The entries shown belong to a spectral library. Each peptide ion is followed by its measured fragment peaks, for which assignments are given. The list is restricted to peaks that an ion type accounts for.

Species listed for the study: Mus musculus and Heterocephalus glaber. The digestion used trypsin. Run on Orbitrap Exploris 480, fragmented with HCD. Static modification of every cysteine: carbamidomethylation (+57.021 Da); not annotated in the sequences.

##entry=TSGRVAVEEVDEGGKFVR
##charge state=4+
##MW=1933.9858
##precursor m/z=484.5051
* '161.092','30' (a2)
* '175.119','17' (y1)
* '189.087','11' (b2)
* '259.093','20' (int EE)
* '332.202','33' (y6^2)
* '387.717','47' (y7-H2O^2)
* '396.722','31' (y7^2)
* '421.256','40' (y3)
* '454.236','72' (y8^2)
* '501.276','12' (b5)
* '503.770','43' (y9^2)
* '544.325','16' (a6)
* '559.288','17' (y10-H2O^2)
* '568.291','26' (y10^2)
* '572.317','73' (b6)
* '582.978','32' (y16^3)
* '611.986','47' (y17^3)
* '623.804','22' (y11-H2O^2)
* '632.812','24' (y11^2)
* '643.389','11' (a7)
* '663.395','79' (y6)
* '671.382','32' (b7)
* '792.436','46' (y7)
* '800.425','16' (b8)
* '907.465','100' (y8)
* '929.476','11' (b9)
* '1006.531','21' (y9)
$$$$
Posterior probability: 99%

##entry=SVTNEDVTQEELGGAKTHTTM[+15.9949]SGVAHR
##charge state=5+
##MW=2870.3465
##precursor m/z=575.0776
* '159.113','100' (a2)
* '175.120','10' (y1)
* '187.108','34' (b2)
* '216.098','20' (int TN)
* '230.115','16' (int TQ)
* '345.143','10' (int TNE)
* '383.215','21' (y3)
* '460.171','23' (int TNED)
* '509.591','21' (y15^3)
* '509.925','29' (y15^3+i)
* '531.239','14' (b5)
* '539.304','10' (y5)
* '547.285','15' (y16^3)
* '626.336','22' (y6)
* '633.313','15' (y18^3)
* '646.268','19' (b6)
* '709.681','12' (y20^3)
* '731.882','13' (y15-CH4SO^2)
* '732.384','19' (y15-CH4SO^2+i)
* '735.366','9' (y14^2)
* '735.865','10' (y14^2+i)
* '736.374','12' (y14^2+2i)
* '745.338','10' (b7)
* '763.878','61' (y15^2)
* '773.368','11' (y7)
* '820.424','24' (y16^2)
* '852.940','11' (y17-CH4SO^2)
* '884.947','16' (y17^2)
* '949.465','19' (y18^2)
$$$$
Posterior probability: 99%